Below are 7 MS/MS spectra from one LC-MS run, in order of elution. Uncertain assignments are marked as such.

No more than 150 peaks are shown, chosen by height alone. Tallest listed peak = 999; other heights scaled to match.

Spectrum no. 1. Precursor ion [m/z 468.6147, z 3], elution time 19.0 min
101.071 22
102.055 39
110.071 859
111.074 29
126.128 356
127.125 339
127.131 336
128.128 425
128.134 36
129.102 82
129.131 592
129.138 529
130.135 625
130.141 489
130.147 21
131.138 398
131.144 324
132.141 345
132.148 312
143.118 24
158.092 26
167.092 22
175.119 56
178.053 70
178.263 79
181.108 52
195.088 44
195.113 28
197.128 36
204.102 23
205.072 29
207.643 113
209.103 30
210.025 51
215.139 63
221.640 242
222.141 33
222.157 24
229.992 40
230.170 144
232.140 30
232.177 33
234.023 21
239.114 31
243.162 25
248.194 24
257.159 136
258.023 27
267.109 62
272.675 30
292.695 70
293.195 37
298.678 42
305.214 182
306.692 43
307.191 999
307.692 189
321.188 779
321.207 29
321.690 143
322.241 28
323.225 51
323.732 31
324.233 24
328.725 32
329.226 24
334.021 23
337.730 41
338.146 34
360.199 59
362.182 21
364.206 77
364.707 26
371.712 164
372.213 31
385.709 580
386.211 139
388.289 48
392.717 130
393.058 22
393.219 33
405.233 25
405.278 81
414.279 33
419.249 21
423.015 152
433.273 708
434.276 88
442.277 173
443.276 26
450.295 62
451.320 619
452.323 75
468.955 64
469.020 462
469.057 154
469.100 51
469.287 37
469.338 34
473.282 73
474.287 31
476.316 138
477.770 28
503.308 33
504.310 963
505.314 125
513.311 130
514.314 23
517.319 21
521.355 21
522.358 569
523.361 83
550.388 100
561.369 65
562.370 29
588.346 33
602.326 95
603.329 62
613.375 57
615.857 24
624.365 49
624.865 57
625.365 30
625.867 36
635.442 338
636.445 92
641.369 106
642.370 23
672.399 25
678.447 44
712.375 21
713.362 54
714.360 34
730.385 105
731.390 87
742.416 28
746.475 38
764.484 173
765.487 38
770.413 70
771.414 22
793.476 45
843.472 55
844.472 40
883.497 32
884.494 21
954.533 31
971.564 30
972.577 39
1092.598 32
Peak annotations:
m/z 175.119: y1 +R
m/z 232.140: y2 +G
m/z 360.199: y3 +Q
m/z 473.282: y4 +L
m/z 602.326: y5 +E
m/z 730.385: y6 +Q
m/z 843.472: y7 +L
m/z 561.369: b2 +QK[+304.2071]
m/z 337.730: b3^2+ +L
m/z 158.092: y1-17
m/z 712.375: y6-18
m/z 713.362: y6-17
m/z 272.675: b2-17^2+
m/z 328.725: b3-18^2+
m/z 101.071: a1
m/z 102.055: imm E
m/z 305.214: tag ion
m/z 126.128: reporter
m/z 127.125: reporter
m/z 127.131: reporter
m/z 128.128: reporter
m/z 128.134: reporter
m/z 129.131: reporter
m/z 129.138: reporter
m/z 130.135: reporter
m/z 130.141: reporter
m/z 130.147: reporter
m/z 131.138: reporter
m/z 131.144: reporter
m/z 132.141: reporter
m/z 132.148: reporter
m/z 329.226: b3-18^2+ iso1
m/z 474.287: y4 iso1
m/z 562.370: b2 iso1
m/z 603.329: y5 iso1
m/z 714.360: y6-17 iso1
m/z 731.390: y6 iso1
m/z 844.472: y7 iso1
Best match: QK[+304.2071]LQELQGR
Est. probability: 90%
Not ruled out: nothing close
Precursor mass error: +0.4 ppm
Bonds covered: 7 of 8
From protein: Apolipoprotein A-I (Apoa1, Q00623)

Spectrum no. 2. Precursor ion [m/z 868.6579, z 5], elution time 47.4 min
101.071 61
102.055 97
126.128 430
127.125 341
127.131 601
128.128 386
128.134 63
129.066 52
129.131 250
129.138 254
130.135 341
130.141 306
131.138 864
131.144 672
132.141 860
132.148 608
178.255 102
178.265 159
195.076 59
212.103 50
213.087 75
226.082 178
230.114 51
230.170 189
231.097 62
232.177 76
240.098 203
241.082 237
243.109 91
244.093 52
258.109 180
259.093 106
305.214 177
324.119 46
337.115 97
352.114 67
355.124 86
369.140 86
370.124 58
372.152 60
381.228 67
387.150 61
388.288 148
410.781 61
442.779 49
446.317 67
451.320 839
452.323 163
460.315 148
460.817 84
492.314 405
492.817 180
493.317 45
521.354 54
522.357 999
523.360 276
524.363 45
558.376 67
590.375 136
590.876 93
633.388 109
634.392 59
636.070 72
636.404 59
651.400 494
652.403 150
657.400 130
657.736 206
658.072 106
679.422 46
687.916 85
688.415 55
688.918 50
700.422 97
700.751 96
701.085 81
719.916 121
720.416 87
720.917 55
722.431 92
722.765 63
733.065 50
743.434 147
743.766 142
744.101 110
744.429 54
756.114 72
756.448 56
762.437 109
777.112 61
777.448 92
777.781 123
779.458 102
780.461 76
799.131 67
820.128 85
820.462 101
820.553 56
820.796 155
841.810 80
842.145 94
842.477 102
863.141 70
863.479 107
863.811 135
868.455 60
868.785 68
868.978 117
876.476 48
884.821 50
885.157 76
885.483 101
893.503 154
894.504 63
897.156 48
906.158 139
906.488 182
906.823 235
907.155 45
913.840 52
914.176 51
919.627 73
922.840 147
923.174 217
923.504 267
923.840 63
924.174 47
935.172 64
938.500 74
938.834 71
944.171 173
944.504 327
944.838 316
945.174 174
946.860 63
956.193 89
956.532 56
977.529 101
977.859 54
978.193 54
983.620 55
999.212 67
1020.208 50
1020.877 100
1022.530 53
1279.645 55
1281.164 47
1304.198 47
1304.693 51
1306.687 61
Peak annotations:
m/z 451.320: y1 +K[+304.2071]
m/z 522.357: y2 +A
m/z 651.400: y3 +E
m/z 779.458: y4 +Q
m/z 893.503: y5 +N
m/z 1279.645: y8 +QEE
m/z 442.779: b2^2+ +[+304.2071]-M[+15.9949]K[+304.2071]
m/z 983.620: b3 +V
m/z 492.314: b3^2+
m/z 590.375: b5^2+ +PV
m/z 719.916: b8^2+ +SGD
m/z 657.400: b10^3+ +VK[+304.2071]
m/z 700.422: b11^3+ +E
m/z 743.434: b12^3+ +E
m/z 777.112: b13^3+ +T
m/z 820.128: b14^3+ +E
m/z 863.141: b15^3+ +E
m/z 906.158: b16^3+ +E
m/z 944.171: b17^3+ +N
m/z 1020.208: b19^3+ +VE
m/z 633.388: y3-18
m/z 762.437: y4-17
m/z 381.228: y4-18^2+
m/z 876.476: y5-17
m/z 820.553: b2-64
m/z 919.627: b3-64
m/z 213.087: int(ET-18)
m/z 226.082: int(EN-18)
m/z 230.114: int(EQ-28)
m/z 231.097: int(ET)
m/z 240.098: int(EQ-18)
m/z 241.082: int(EE-18)
m/z 243.109: int(NQ)
m/z 244.093: int(EN)
m/z 258.109: int(EQ)
m/z 259.093: int(EE)
m/z 369.140: int(EQE-18)
m/z 372.152: int(ENQ)
m/z 387.150: int(EQE)
m/z 101.071: imm Q
m/z 102.055: imm E
m/z 305.214: tag ion
m/z 126.128: reporter
m/z 127.125: reporter
m/z 127.131: reporter
m/z 128.128: reporter
m/z 128.134: reporter
m/z 129.131: reporter
m/z 129.138: reporter
m/z 130.135: reporter
m/z 130.141: reporter
m/z 131.138: reporter
m/z 131.144: reporter
m/z 132.141: reporter
m/z 132.148: reporter
m/z 452.323: y1 iso1
m/z 492.817: b3^2+ iso1
m/z 493.317: b3^2+ iso2
m/z 523.360: y2 iso1
m/z 524.363: y2 iso2
m/z 590.876: b5^2+ iso1
m/z 634.392: y3-18 iso1
m/z 652.403: y3 iso1
m/z 657.736: b10^3+ iso1
m/z 658.072: b10^3+ iso2
m/z 700.751: b11^3+ iso1
m/z 701.085: b11^3+ iso2
m/z 720.416: b8^2+ iso1
m/z 720.917: b8^2+ iso2
m/z 743.766: b12^3+ iso1
m/z 744.101: b12^3+ iso2
m/z 744.429: b12^3+ iso3
m/z 777.448: b13^3+ iso1
m/z 777.781: b13^3+ iso2
m/z 780.461: y4 iso1
m/z 820.462: b14^3+ iso1
m/z 820.796: b14^3+ iso2
m/z 863.479: b15^3+ iso1
m/z 863.811: b15^3+ iso2
m/z 894.504: y5 iso1
m/z 906.488: b16^3+ iso1
m/z 906.823: b16^3+ iso2
m/z 907.155: b16^3+ iso3
m/z 944.504: b17^3+ iso1
m/z 944.838: b17^3+ iso2
m/z 945.174: b17^3+ iso3
Best match: [+304.2071]-M[+15.9949]K[+304.2071]VPVSGDVK[+304.2071]EETEEENVEQEENQEAK[+304.2071] at M+2
Est. probability: 95%
Not ruled out: nothing close
Bonds covered: 18 of 26
From protein: Nebulette (Nebl, Q0II04)

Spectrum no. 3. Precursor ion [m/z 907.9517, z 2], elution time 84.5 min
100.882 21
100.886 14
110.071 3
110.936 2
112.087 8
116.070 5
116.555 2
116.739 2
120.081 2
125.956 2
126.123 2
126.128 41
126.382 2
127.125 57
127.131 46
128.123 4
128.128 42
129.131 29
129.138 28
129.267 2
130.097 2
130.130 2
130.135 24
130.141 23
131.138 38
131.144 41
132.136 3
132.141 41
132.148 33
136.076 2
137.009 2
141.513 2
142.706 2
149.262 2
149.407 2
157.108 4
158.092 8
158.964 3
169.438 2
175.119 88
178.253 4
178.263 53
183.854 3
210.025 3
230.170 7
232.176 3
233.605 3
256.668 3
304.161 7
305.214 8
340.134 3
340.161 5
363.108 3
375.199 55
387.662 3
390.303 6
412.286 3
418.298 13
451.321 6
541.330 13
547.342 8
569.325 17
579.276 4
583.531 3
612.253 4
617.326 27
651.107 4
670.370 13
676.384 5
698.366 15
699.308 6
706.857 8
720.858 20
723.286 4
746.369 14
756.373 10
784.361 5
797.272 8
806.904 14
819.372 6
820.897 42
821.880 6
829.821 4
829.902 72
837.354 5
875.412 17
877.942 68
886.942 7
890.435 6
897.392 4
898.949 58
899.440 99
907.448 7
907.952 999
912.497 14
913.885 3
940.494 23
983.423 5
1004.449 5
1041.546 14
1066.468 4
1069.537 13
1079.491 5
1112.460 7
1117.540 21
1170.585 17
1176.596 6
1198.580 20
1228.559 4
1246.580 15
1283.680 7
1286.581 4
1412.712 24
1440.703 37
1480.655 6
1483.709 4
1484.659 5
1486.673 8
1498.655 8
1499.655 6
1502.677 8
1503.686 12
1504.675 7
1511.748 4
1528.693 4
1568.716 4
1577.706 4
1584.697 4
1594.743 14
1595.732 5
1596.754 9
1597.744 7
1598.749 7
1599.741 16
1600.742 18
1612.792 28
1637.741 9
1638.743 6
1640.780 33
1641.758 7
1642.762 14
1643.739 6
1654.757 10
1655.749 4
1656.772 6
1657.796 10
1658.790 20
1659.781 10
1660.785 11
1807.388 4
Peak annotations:
m/z 175.119: y1 +R
m/z 304.161: y2 +E
m/z 375.199: y3 +A
m/z 617.326: y5 +IE
m/z 746.369: y6 +E
m/z 875.412: y7 +E
m/z 1004.449: y8 +E
m/z 1117.540: y9 +L
m/z 1246.580: y10 +E
m/z 699.308: y11^2+ +E[+21.9819]
m/z 418.298: b1 +[+304.2071]-I
m/z 569.325: b2 +E[+21.9819]
m/z 698.366: b3 +E
m/z 940.494: b5 +LE
m/z 1069.537: b6 +E
m/z 1198.580: b7 +E
m/z 1440.703: b9 +IE
m/z 1511.748: b10 +A
m/z 1640.780: b11 +E
m/z 157.108: y1-18
m/z 158.092: y1-17
m/z 1228.559: y10-18
m/z 390.303: a1
m/z 541.330: a2
m/z 670.370: a3
m/z 912.497: a5
m/z 1041.546: a6
m/z 1170.585: a7
m/z 1412.712: a9
m/z 1612.792: a11
m/z 898.949: precursor-18^2+
m/z 899.440: precursor-17^2+
m/z 907.952: precursor^2+
m/z 112.087: imm R-17
m/z 305.214: tag ion
m/z 126.123: reporter
m/z 126.128: reporter
m/z 127.125: reporter
m/z 127.131: reporter
m/z 128.123: reporter
m/z 128.128: reporter
m/z 129.131: reporter
m/z 129.138: reporter
m/z 130.130: reporter
m/z 130.135: reporter
m/z 130.141: reporter
m/z 131.138: reporter
m/z 131.144: reporter
m/z 132.136: reporter
m/z 132.141: reporter
m/z 132.148: reporter
Best match: [+304.2071]-IEELEEEIEAER + a sodium ion in place of a proton (+21.982 Da) (site open)
Est. probability: 45%
Not ruled out: [+304.2071]-IEELEEELEAER, carrying a sodium ion in place of a proton (+21.982 Da) at an undetermined site (confidence 45%)
Leucine and isoleucine cannot be told apart here.

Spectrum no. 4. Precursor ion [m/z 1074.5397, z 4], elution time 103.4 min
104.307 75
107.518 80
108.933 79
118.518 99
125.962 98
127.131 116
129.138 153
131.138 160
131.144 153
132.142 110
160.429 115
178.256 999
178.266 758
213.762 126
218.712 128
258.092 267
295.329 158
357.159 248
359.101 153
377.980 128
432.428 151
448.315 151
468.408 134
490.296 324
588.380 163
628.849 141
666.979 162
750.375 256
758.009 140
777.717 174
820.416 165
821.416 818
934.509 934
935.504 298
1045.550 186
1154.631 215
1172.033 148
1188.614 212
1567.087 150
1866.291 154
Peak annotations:
m/z 588.380: y2 +HK[+304.2071]
m/z 1154.631: y7
m/z 1188.614: y17^2+
m/z 490.296: b2 +[+304.2071]-GQ
m/z 750.375: b4 +ME
m/z 821.416: b5 +A
m/z 934.509: b6 +I
m/z 357.159: int(PC[+57.0215]V)
m/z 127.131: reporter
m/z 129.138: reporter
m/z 131.138: reporter
m/z 131.144: reporter
m/z 132.142: reporter
Best match: [+304.2071]-GQMEAIPC[+57.0215]VVGDEEVWTSDIQYQLSPFNHAHK[+304.2071] at M+1
Est. probability: 60%
Not ruled out: nothing close

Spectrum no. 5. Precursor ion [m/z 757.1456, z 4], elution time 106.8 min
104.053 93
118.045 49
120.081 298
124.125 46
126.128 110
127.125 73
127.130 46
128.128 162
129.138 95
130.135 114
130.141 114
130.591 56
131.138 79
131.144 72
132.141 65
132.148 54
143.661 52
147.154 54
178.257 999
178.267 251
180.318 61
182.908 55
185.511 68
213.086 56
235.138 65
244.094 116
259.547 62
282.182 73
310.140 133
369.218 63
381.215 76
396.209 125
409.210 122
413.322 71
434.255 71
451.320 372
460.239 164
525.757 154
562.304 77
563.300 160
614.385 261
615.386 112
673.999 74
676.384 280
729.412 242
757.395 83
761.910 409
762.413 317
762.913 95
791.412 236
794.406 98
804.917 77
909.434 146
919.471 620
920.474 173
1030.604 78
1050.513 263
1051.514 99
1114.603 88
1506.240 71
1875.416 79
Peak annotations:
m/z 451.320: y1 +K[+304.2071]
m/z 614.385: y2 +Y
m/z 729.412: y3 +D
m/z 1114.603: y7
m/z 434.255: b1 +[+304.2071]-E
m/z 563.300: b2 +E
m/z 676.384: b3 +I
m/z 791.412: b4 +D
m/z 919.471: b5 +Q
m/z 1050.513: b6 +M
m/z 213.086: int(PD)
m/z 244.094: int(DQ)
m/z 104.053: imm M
m/z 120.081: imm F
m/z 126.128: reporter
m/z 127.125: reporter
m/z 127.130: reporter
m/z 128.128: reporter
m/z 129.138: reporter
m/z 130.135: reporter
m/z 130.141: reporter
m/z 131.138: reporter
m/z 131.144: reporter
m/z 132.141: reporter
m/z 132.148: reporter
m/z 615.386: y2 iso1
m/z 920.474: b5 iso1
m/z 1051.514: b6 iso1
Best match: [+304.2071]-EEIDQMFAAFP[+15.9949]PDVTGNLDYK[+304.2071] at M+1
Est. probability: 40%
Not ruled out: [+304.2071]-EEIDQMFAAFPP[+15.9949]DVTGNLDYK[+304.2071] at M+1 (confidence 40%); [+304.2071]-EEIDQM[+15.9949]FAAFPPDVTGNLDYK[+304.2071] at M+1 (confidence 10%)
Same sequence; the site is what is uncertain.
From protein: Myosin regulatory light chain 2, ventricular/cardiac muscle isoform (Myl2, P51667)

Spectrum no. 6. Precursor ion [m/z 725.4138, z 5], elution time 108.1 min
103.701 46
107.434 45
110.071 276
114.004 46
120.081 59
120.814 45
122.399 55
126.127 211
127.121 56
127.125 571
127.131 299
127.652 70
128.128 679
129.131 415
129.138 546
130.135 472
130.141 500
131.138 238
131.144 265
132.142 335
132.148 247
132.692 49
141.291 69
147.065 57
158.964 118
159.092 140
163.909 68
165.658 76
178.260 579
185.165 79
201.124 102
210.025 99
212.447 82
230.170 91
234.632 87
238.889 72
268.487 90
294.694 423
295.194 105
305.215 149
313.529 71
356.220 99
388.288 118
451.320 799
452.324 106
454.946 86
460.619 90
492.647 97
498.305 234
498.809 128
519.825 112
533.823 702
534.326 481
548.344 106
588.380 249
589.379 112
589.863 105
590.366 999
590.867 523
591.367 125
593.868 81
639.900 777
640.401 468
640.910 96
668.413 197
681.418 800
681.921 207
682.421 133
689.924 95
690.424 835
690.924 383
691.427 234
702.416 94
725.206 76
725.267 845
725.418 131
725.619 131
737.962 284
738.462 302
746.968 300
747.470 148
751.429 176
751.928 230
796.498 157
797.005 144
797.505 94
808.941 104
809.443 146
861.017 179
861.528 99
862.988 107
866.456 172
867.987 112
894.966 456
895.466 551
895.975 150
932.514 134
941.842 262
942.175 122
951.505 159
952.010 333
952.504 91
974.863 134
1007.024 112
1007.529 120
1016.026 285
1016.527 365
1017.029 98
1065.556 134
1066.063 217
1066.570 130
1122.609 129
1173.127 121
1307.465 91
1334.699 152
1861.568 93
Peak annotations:
m/z 451.320: y1 +K[+304.2071]
m/z 588.380: y2 +H
m/z 294.694: y2^2+
m/z 593.868: y7^2+
m/z 751.429: y9^2+ +WE
m/z 808.941: y10^2+ +D
m/z 866.456: y11^2+ +D
m/z 894.966: y12^2+ +G
m/z 951.505: y13^2+ +L
m/z 1016.026: y14^2+ +E
m/z 1065.556: y15^2+ +V
m/z 498.305: b3^2+ +[+304.2071]-EK[+304.2071]E
m/z 533.823: b4^2+ +A
m/z 590.366: b5^2+ +I
m/z 639.900: b6^2+ +V
m/z 690.424: b7^2+ +T
m/z 746.968: b8^2+ +L
m/z 796.498: b9^2+ +V
m/z 861.017: b10^2+ +E
m/z 1007.024: y14-18^2+
m/z 681.418: b7-18^2+
m/z 737.962: b8-18^2+
m/z 201.124: int(VT)
m/z 110.071: imm H
m/z 159.092: imm W
m/z 305.215: tag ion
m/z 126.127: reporter
m/z 127.121: reporter
m/z 127.125: reporter
m/z 127.131: reporter
m/z 128.128: reporter
m/z 129.131: reporter
m/z 129.138: reporter
m/z 130.135: reporter
m/z 130.141: reporter
m/z 131.138: reporter
m/z 131.144: reporter
m/z 132.142: reporter
m/z 132.148: reporter
m/z 295.194: y2^2+ iso1
m/z 452.324: y1 iso1
m/z 498.809: b3^2+ iso1
m/z 534.326: b4^2+ iso1
m/z 589.379: y2 iso1
m/z 590.867: b5^2+ iso1
m/z 591.367: b5^2+ iso2
m/z 640.401: b6^2+ iso1
m/z 681.921: b7-18^2+ iso1
m/z 682.421: b7-18^2+ iso2
m/z 690.924: b7^2+ iso1
m/z 691.427: b7^2+ iso2
m/z 738.462: b8-18^2+ iso1
m/z 747.470: b8^2+ iso1
m/z 751.928: y9^2+ iso1
m/z 797.005: b9^2+ iso1
m/z 797.505: b9^2+ iso2
m/z 809.443: y10^2+ iso1
m/z 895.466: y12^2+ iso1
m/z 895.975: y12^2+ iso2
m/z 952.010: y13^2+ iso1
m/z 952.504: y13^2+ iso2
m/z 1007.529: y14-18^2+ iso1
m/z 1016.527: y14^2+ iso1
m/z 1017.029: y14^2+ iso2
m/z 1066.063: y15^2+ iso1
m/z 1066.570: y15^2+ iso2
Best match: [+304.2071]-EK[+304.2071]EAIVTLVELGDDWERTEVLHK[+304.2071] at M+1
Est. probability: 99%
Not ruled out: nothing close
Bonds covered: 15 of 22
From protein: Spectrin alpha chain, erythrocytic 1 (Spta1, P08032)

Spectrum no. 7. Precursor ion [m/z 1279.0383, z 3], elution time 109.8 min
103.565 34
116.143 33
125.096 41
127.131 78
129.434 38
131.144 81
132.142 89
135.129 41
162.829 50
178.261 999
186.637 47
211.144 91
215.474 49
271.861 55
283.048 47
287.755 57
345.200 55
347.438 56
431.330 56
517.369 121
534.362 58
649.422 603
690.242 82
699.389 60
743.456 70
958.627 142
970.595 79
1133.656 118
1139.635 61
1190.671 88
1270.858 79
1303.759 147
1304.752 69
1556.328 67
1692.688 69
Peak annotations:
m/z 649.422: y3 +PTK[+304.2071]
m/z 958.627: y6 +PLV
m/z 517.369: b2 +[+304.2071]-VL
m/z 743.456: b4 +PE
m/z 970.595: b6 +NI
m/z 1133.656: b7 +Y
m/z 1190.671: b8 +G
m/z 1303.759: b9 +I
m/z 534.362: y2-18
m/z 211.144: int(LP)
m/z 690.242: int(PC[+57.0215]ETSD)
m/z 127.131: reporter
m/z 131.144: reporter
m/z 132.142: reporter
m/z 1304.752: b9 iso1
Best match: [+304.2071]-VLPENIYGIGEPC[+57.0215]ETSDAVLVSEVPLVPTK[+304.2071] at M+1
Est. probability: 90%
Not ruled out: nothing close
Bonds covered: 8 of 29
From protein: Titin (Ttn, A2ASS6)

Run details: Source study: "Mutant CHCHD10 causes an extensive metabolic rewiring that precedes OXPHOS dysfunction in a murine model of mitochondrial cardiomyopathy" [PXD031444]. Sample origin: Mus musculus. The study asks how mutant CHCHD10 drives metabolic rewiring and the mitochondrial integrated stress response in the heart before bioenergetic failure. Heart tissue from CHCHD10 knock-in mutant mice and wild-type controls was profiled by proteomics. Conditions of this sample: material: heart. The protease used was trypsin. Fragmentation was carried out by HCD, with Orbitrap Fusion Lumos as the instrument.